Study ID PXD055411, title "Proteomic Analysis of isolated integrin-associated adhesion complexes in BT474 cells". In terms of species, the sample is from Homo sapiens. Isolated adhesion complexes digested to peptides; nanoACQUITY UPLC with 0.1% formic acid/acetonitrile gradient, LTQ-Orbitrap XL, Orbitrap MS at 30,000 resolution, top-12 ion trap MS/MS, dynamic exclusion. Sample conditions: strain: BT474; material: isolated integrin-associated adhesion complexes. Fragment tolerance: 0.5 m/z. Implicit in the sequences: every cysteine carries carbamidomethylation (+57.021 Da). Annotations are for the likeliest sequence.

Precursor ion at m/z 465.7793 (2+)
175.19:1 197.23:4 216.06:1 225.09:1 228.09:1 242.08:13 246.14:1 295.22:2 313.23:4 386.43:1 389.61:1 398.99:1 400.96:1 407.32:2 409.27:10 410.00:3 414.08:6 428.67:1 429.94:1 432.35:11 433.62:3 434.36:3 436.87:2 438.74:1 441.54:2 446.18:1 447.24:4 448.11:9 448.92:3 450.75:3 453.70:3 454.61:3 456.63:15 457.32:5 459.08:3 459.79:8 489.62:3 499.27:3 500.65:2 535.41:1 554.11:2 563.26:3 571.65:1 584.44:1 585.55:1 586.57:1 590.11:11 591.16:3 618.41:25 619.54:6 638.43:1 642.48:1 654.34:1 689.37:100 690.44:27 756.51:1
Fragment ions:
432.35  y3
618.41  y4
689.37  y5
409.27  y6²⁺
242.08  b2
313.23  b3
499.27  b4
456.63  precursor-H2O²⁺
619.54  y4+i
690.44  y5+i
Peptide call: LKAWK(ox)P(ox)R 0.99
Modifications: oxidation on K5 and oxidation on P6 | Monoisotopic mass: 929.5447 Da | Mass error: -0.7 ppm | Precursor neutral mass: 929.544 Da | Residues whose order the peaks leave open: K5-R7